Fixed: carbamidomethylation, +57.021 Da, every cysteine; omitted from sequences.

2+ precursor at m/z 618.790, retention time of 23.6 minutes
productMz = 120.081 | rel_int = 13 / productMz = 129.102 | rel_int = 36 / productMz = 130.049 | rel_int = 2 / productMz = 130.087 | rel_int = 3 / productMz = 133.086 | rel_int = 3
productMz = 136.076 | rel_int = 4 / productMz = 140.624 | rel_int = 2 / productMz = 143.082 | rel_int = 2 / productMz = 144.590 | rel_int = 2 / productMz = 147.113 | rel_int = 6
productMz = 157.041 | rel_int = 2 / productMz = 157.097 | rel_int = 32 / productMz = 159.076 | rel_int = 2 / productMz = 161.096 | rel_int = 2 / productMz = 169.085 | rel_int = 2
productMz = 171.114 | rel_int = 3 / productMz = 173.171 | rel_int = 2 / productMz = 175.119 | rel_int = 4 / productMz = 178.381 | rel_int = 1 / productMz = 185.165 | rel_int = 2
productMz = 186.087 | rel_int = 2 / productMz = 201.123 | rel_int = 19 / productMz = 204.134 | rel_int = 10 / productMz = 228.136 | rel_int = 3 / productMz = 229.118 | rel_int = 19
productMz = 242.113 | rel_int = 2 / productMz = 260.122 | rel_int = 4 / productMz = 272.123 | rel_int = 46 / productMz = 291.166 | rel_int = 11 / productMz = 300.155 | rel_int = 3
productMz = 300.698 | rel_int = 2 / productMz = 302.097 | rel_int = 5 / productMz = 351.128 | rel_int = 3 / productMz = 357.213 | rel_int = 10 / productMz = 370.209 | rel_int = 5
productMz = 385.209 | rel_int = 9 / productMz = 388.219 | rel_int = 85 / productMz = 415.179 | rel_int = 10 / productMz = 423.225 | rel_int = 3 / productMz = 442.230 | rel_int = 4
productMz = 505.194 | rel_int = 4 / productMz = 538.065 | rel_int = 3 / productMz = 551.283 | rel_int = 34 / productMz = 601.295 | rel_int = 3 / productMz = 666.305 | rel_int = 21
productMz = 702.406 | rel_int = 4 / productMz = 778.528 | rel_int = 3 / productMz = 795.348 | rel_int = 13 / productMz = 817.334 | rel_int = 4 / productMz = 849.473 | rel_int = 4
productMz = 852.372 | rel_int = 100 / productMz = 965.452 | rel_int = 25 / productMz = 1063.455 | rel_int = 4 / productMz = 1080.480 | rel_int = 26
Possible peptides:
* (+43.01)-LDLGEDYPSGK, probability 99%
Chemical formula: C53H81N13O21
Matched intensity: 88%
Bond coverage: 10 of 10
Source protein: ATP-dependent RNA helicase DHX15 (DHX15, O43143)
Location: 7-17
Organism: Homo sapiens
Residues the ladder does not order: none
Peak identities:
productMz = 120.081 | rel_int = 13 | id = unknown / productMz = 129.102 | rel_int = 36 | id = a1 / productMz = 130.049 | rel_int = 2 | id = unknown / productMz = 130.087 | rel_int = 3 | id = y1-NH3 / productMz = 133.086 | rel_int = 3 | id = unknown
productMz = 136.076 | rel_int = 4 | id = immonium Y / productMz = 140.624 | rel_int = 2 | id = unknown / productMz = 143.082 | rel_int = 2 | id = unknown / productMz = 144.590 | rel_int = 2 | id = unknown / productMz = 147.113 | rel_int = 6 | id = y1
productMz = 157.041 | rel_int = 2 | id = unknown / productMz = 157.097 | rel_int = 32 | id = b1 / productMz = 159.076 | rel_int = 2 | id = unknown / productMz = 161.096 | rel_int = 2 | id = unknown / productMz = 169.085 | rel_int = 2 | id = unknown
productMz = 171.114 | rel_int = 3 | id = internal LG / productMz = 173.171 | rel_int = 2 | id = unknown / productMz = 175.119 | rel_int = 4 | id = unknown / productMz = 178.381 | rel_int = 1 | id = unknown / productMz = 185.165 | rel_int = 2 | id = unknown
productMz = 186.087 | rel_int = 2 | id = unknown / productMz = 201.123 | rel_int = 19 | id = internal DL-CO / productMz = 204.134 | rel_int = 10 | id = y2 / productMz = 228.136 | rel_int = 3 | id = unknown / productMz = 229.118 | rel_int = 19 | id = internal DL
productMz = 242.113 | rel_int = 2 | id = internal PSG / productMz = 260.122 | rel_int = 4 | id = unknown / productMz = 272.123 | rel_int = 46 | id = b2 / productMz = 291.166 | rel_int = 11 | id = y3 / productMz = 300.155 | rel_int = 3 | id = internal LGE
productMz = 300.698 | rel_int = 2 | id = unknown / productMz = 302.097 | rel_int = 5 | id = internal GED / productMz = 351.128 | rel_int = 3 | id = unknown / productMz = 357.213 | rel_int = 10 | id = a3 / productMz = 370.209 | rel_int = 5 | id = y4-H2O
productMz = 385.209 | rel_int = 9 | id = b3 / productMz = 388.219 | rel_int = 85 | id = y4 / productMz = 415.179 | rel_int = 10 | id = internal DLGE / productMz = 423.225 | rel_int = 3 | id = unknown / productMz = 442.230 | rel_int = 4 | id = b4
productMz = 505.194 | rel_int = 4 | id = internal EDYP / productMz = 538.065 | rel_int = 3 | id = unknown / productMz = 551.283 | rel_int = 34 | id = y5 / productMz = 601.295 | rel_int = 3 | id = unknown / productMz = 666.305 | rel_int = 21 | id = y6
productMz = 702.406 | rel_int = 4 | id = unknown / productMz = 778.528 | rel_int = 3 | id = unknown / productMz = 795.348 | rel_int = 13 | id = y7 / productMz = 817.334 | rel_int = 4 | id = unknown / productMz = 849.473 | rel_int = 4 | id = unknown
productMz = 852.372 | rel_int = 100 | id = y8 / productMz = 965.452 | rel_int = 25 | id = y9 / productMz = 1063.455 | rel_int = 4 | id = y10-NH3 / productMz = 1080.480 | rel_int = 26 | id = y10

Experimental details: Taxonomy: Homo sapiens. Sample conditions: run type: fraction series; strain: HEK293; material: cells; fraction: 02. Protease: trypsin. Fragmentation by HCD.